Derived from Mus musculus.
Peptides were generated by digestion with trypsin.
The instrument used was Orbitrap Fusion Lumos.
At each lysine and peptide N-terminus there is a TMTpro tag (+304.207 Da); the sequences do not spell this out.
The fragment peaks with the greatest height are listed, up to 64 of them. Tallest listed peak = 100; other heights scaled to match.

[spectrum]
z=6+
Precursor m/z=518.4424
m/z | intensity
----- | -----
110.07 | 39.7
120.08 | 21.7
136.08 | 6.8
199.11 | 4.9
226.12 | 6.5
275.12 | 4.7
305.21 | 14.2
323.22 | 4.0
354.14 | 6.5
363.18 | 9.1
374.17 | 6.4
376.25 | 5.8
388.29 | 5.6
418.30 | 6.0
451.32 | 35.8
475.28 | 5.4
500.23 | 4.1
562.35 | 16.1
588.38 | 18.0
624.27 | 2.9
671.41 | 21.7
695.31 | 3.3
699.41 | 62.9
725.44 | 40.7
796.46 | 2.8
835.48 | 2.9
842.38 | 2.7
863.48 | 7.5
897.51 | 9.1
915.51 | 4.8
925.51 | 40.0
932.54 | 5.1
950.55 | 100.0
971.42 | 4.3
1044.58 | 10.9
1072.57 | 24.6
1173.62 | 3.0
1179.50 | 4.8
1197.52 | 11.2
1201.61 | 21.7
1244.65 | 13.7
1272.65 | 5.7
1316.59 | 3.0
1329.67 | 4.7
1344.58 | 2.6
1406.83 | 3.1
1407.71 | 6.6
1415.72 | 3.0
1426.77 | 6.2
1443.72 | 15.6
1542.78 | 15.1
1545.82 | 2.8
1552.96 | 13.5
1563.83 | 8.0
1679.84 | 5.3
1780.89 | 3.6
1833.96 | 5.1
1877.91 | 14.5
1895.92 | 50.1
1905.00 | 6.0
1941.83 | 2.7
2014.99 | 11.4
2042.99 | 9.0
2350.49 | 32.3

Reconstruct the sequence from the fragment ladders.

The neutral mass is 3104.611 Da for the 6+ precursor at m/z 518.4424.

y ladder (C-terminus first), start = water + proton (19.018):
y1 451.32: +432.30 = K(+304.21)
y2 588.38: +137.06 = H
y3 725.44: +137.06 = H
y5 950.55: +225.11 = a gap consistent with P + Q
y? 1426.77: +476.22 = an unread stretch
y? 1563.83: +137.06 = H
y? 1833.96: +270.13 = a gap consistent with N + R
y? 1905.00: +71.04 = A
From the final y ion to the whole peptide (MH+): 1200.62 = an unread stretch

The b series goes from the N-terminus, and its starting value is a proton (1.007):
b1 418.30: +417.29 = L/I with the terminal +304.21
b3 562.35: +144.05 = a gap consistent with G + S
b4 699.41: +137.06 = H
b5 796.46: +97.05 = P
b6 925.51: +129.05 = E
b7 1072.57: +147.06 = F
b8 1201.61: +129.04 = E
b9 1272.65: +71.04 = A
b10 1329.67: +57.02 = G
b11 1443.72: +114.05 = N
b12 1542.78: +99.06 = V
b13 1679.84: +137.06 = H
b14 1780.89: +101.05 = T
b15 1895.92: +115.03 = D
b16 2042.99: +147.07 = F

Between the cleavages of b 2042.99 and y 950.55, by the precursor mass: 113.09 = L/I

These singly charged ions give only part of the sequence: L[gap 144.05]HPEFEAGNVHTDFL[gap 225.11]HHK. Mass does not tell L from I, so L stands for either.

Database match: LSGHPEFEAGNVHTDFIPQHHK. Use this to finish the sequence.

Gap 144.05 -> SG (144.053)
Gap 225.11 -> PQ (225.111)
The peptide's calculated mass is 3104.608 Da.

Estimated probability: 0.99
Annotation: 110.07 -> imm H | 120.08 -> imm F | 226.12 -> int. PQ | 275.12 -> int. HH | 305.21 -> tag ion | 354.14 -> int. HTD | 363.18 -> int. PQH | 374.17 -> int. PEF | 418.30 -> b1 | 451.32 -> y1 | 500.23 -> int. PQHH | 562.35 -> b3 | 588.38 -> y2 | 671.41 -> a4 | 699.41 -> b4 | 725.44 -> y3 | 796.46 -> b5 | 835.48 -> y4-H2O | 897.51 -> a6 | 925.51 -> b6 | 950.55 -> y5 | 1044.58 -> a7 | 1072.57 -> b7 | 1173.62 -> a8 | 1201.61 -> b8 | 1244.65 -> a9 | 1272.65 -> b9 | 1329.67 -> b10 | 1415.72 -> a11 | 1426.77 -> y9 | 1443.72 -> b11 | 1542.78 -> b12 | 1545.82 -> y10-H2O | 1563.83 -> y10 | 1679.84 -> b13 | 1780.89 -> b14 | 1833.96 -> y13 | 1877.91 -> b15-H2O | 1895.92 -> b15 | 1905.00 -> y14 | 2014.99 -> a16 | 2042.99 -> b16